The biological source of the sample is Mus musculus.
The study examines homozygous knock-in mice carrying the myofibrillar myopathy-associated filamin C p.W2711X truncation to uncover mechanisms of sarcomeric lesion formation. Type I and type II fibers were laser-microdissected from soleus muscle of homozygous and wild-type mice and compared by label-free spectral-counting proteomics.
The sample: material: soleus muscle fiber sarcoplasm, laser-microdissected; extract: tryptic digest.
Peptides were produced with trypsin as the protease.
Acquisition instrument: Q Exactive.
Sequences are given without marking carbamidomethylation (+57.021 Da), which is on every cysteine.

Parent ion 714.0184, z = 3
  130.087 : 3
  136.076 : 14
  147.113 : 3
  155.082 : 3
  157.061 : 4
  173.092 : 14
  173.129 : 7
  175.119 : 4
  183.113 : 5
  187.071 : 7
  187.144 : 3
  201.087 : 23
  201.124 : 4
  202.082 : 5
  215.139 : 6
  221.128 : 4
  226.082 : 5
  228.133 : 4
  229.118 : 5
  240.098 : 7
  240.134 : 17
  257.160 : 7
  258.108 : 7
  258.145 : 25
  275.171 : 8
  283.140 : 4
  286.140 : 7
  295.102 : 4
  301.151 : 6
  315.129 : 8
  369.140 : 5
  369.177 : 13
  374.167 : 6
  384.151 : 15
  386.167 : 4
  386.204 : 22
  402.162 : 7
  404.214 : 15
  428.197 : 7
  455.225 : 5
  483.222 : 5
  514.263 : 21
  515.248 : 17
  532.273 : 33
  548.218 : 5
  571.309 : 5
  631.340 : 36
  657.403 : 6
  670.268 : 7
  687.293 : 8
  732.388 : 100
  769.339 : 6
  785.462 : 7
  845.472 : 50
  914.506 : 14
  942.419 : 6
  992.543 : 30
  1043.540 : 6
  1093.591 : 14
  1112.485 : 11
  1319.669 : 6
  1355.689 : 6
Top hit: AENSVGEVSSSTFLTVQEQK
Confidence in the match: 99%
Close rivals: none
PTMs: none; Molecular formula: C90H146N24O36; Explained intensity: 79%; Cleavages seen: 13 of 19; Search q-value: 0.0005; Protein: Titin (Ttn, A2ASS6); Residues whose order the peaks leave open: A1-E2, V5-E7, V8-S11
Interpreted peaks:
y1-NH3 130.087
y1 147.113
a2 173.092
internal TV-CO 173.129
internal TV-H2O 183.113
internal GE 187.071
internal LT-CO 187.144
b2 201.087
internal TV 201.124
internal NS 202.082
internal LT 215.139
internal VQ 228.133
internal EV 229.118
internal QE-H2O 240.098
y2-H2O 257.160
internal QE 258.108
y2-NH3 258.145
y2 275.171
internal NSV-H2O 283.140
internal VGE 286.140
internal NSV 301.151
b3 315.129
a4 374.167
b4-H2O 384.151
internal QEQ 386.167
y3-H2O 386.204
b4 402.162
y3 404.214
b5-H2O 483.222
y4-H2O 514.263
y4-NH3 515.248
y4 532.273
y5 631.340
b7-NH3 670.268
b7 687.293
y6 732.388
b8-NH3 769.339
y7 845.472
b10-H2O 942.419
y8 992.543
y9 1093.591